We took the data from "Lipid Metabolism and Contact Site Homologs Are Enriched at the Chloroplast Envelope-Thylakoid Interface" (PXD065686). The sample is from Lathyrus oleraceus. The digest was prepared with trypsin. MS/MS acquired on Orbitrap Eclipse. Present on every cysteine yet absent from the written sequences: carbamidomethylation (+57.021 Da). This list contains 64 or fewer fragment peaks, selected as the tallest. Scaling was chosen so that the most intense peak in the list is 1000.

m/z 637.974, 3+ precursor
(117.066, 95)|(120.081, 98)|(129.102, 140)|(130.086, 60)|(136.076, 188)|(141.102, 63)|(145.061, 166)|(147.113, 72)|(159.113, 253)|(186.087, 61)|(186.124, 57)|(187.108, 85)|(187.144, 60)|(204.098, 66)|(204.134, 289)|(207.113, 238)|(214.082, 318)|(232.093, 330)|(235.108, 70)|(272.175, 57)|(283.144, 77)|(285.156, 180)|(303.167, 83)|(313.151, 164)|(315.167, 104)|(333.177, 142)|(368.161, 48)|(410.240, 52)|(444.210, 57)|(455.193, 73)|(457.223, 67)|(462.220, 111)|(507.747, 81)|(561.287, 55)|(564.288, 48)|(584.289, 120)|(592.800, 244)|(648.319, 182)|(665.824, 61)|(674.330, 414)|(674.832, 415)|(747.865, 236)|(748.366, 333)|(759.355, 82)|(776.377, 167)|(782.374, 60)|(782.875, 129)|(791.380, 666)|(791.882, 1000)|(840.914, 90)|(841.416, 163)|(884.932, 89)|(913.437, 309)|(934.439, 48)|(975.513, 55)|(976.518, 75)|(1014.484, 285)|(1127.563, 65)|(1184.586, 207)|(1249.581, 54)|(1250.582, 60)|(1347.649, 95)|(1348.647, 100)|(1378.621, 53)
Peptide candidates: {"SGSVSFYGLTHQSVEEGK": "near certain"}
PTMs: none
Share of listed intensity explained: 85%
Bonds covered: 16 of 17
From protein: Uncharacterized protein (KIW84_050580, A0A9D4WIW2)
Position in protein: 106-123
Organism: Pisum sativum
Neutral mass: 1910.900 Da
Order not fixed by the main ion series: S1-G2
What each peak is: 147.11: y1, 204.13: y2, 333.18: y3, 462.22: y4, 561.29: y5, 648.32: y6, 776.38: y7, 913.44: y8, 457.22: y8^2+, 1014.48: y9, 507.75: y9^2+, 1127.56: y10, 564.29: y10^2+, 1184.59: y11, 592.80: y11^2+, 1347.65: y12, 674.33: y12^2+, 747.87: y13^2+, 791.38: y14^2+, 840.91: y15^2+, 145.06: b2, 232.09: b3, 129.10: y1-H2O, 130.09: y1-NH3, 186.12: y2-H2O, 187.11: y2-NH3, 315.17: y3-H2O, 444.21: y4-H2O, 759.36: y7-NH3, 584.29: y11-NH3^2+, 782.37: y14-H2O^2+, 214.08: b3-H2O, 313.15: b4-H2O, 117.07: a2, 204.10: a3, 207.11: int SF-CO, 235.11: int SF, 368.16: int FYG, 455.19: int SFYG, 120.08: imm F, 136.08: imm Y, 674.83: y12^2+ iso1, 748.37: y13^2+ iso1, 791.88: y14^2+ iso1, 841.42: y15^2+ iso1, 1348.65: y12 iso1